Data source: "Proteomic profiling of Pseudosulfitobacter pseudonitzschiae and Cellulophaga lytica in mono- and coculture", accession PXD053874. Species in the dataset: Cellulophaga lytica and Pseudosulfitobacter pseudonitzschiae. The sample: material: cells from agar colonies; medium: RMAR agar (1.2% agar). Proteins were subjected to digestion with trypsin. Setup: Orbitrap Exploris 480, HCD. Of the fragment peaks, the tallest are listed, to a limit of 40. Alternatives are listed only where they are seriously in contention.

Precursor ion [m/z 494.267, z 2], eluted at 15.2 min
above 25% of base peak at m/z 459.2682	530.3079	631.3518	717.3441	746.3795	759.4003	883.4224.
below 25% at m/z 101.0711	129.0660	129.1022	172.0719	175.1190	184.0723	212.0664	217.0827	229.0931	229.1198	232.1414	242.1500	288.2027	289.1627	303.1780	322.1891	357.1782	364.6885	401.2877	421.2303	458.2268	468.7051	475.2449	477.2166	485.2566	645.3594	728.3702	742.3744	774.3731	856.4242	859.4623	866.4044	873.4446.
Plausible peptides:
  GALDTAGVAGR, probability 0.99
Mods: none; Formula: C40H70N14O15; Protein's organism: Cellulophaga lytica; Residues the ladder does not order: G1-A2, G7-V8
Peak identities: 175.12 -> y_1, 232.14 -> y_2, 303.18 -> y_3, 459.27 -> y_5, 530.31 -> y_6, 631.35 -> y_7, 746.38 -> y_8, 859.46 -> y_9, 129.07 -> b_2, 242.15 -> b_3, 357.18 -> b_4, 458.23 -> b_5, 728.37 -> y_8-H2O, 364.69 -> y_8-H2O++, 421.23 -> y_9-H2O++, 101.07 -> a_2, 485.26 -> p-H2O++, 217.08 -> int(DT), 229.12 -> int(LD)
Apparently also in the isolation window: NNNDEILR (2+), giving 229.09 -> b_2, 288.20 -> y_2, 401.29 -> y_3, 645.36 -> y_5, 759.40 -> y_6, 873.44 -> y_7